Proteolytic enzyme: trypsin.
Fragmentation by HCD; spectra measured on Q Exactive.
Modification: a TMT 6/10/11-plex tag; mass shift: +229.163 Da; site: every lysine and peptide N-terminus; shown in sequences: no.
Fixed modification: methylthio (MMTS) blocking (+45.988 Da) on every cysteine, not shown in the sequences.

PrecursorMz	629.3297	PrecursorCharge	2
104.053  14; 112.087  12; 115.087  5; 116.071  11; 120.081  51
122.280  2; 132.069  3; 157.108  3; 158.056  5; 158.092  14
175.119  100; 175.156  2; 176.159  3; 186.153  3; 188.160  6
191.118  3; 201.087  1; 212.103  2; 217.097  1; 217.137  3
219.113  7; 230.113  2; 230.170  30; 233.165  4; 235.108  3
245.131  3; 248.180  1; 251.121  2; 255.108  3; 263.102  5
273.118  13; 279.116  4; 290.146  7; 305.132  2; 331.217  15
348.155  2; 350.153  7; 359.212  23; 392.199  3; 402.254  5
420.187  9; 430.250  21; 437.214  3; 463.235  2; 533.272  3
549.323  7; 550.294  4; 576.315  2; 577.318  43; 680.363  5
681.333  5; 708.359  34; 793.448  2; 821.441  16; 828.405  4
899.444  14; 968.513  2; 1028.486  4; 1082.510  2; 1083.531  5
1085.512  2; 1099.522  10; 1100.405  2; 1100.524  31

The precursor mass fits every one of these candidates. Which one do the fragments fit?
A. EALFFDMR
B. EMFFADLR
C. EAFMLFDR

C, EAFMLFDR.

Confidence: 99%
What each peak is: 104.053 -> imm. M, 112.087 -> imm. R-NH3, 120.081 -> imm. F, 157.108 -> y1-H2O+, 158.092 -> y1-NH3+, 175.119 -> y1+, 191.118 -> int(AF-CO), 217.137 -> int(ML-CO), 219.113 -> int(AF), 230.170 -> cleaved tag, 235.108 -> int(FD-CO), 245.131 -> int(ML), 251.121 -> int(FM-CO), 263.102 -> int(FD), 273.118 -> y2-NH3+, 279.116 -> int(FM), 290.146 -> y2+, 331.217 -> a1+, 350.153 -> int(AFM), 359.212 -> b1+, 392.199 -> int(FML), 402.254 -> a2+, 420.187 -> y3-NH3+, 430.250 -> b2+, 437.214 -> y3+, 463.235 -> int(AFML), 533.272 -> y4-NH3+, 549.323 -> a3+, 550.294 -> y4+, 577.318 -> b3+, 680.363 -> a4+, 681.333 -> y5+, 708.359 -> b4+, 793.448 -> a5+, 821.441 -> b5+, 828.405 -> y6+, 899.444 -> y7+, 968.513 -> b6+, 1083.531 -> b7+